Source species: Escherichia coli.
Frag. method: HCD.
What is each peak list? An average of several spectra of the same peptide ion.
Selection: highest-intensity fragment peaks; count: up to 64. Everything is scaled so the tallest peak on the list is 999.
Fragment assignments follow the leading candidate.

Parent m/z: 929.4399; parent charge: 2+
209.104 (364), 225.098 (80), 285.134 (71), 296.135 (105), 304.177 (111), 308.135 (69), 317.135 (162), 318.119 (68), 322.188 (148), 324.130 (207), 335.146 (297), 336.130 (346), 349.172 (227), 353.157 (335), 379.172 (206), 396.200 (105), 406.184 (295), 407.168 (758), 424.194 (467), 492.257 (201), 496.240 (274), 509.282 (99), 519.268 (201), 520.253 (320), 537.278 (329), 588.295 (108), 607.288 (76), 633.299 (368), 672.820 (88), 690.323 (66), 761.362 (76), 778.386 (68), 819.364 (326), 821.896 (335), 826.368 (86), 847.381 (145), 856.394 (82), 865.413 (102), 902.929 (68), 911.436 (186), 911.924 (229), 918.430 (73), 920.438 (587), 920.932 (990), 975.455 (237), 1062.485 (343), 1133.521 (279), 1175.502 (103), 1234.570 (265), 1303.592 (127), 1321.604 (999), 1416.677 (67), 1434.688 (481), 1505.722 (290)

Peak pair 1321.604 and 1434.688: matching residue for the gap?
Gap of 113.084 observed, consistent with residue mass 113.084 for leucine or isoleucine (L/I).

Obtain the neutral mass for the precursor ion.
1856.865 Da [(m/z − 1.00728) × 2].

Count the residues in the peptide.
18 residues in total.

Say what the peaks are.
mz,ion
349.172,y3
496.240,y4
633.299,y5
819.364,y7
918.430,y8
975.455,y9
1062.485,y10
1133.521,y11
1234.570,y12
1321.604,y13
1434.688,y14
1505.722,y15
821.896,y16++
865.413,y17++
353.157,b3
424.194,b4
537.278,b5
856.394,b17++
1303.592,y13-H2O
1416.677,y14-H2O
335.146,b3-H2O
336.130,b3-NH3
406.184,b4-H2O
407.168,b4-NH3
519.268,b5-H2O
607.288,b6-NH3
778.386,b8-H2O
672.820,b14-H2O++
847.381,b17-H2O++
396.200,a4
509.282,a5
920.438,precursor-H2O++
920.932,precursor-NH3++
209.104,internal HA
225.098,internal SH
285.134,internal HF
296.135,internal SHA
322.188,internal HAI
324.130,internal GEH

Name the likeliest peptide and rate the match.
QSHAISTASGVGEHFSDK
Chance of being right: 99%
Other possibilities: none found

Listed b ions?
b3, b4, b5 and b17.

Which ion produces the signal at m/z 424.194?
That's b4 at m/z 424.194, in other words the first 4 residues (QSHA), charge 1+.

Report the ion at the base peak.
The ion observed at m/z 1321.604 is y13. It represents the last 13 residues (STASGVGEHFSDK), charge 1+.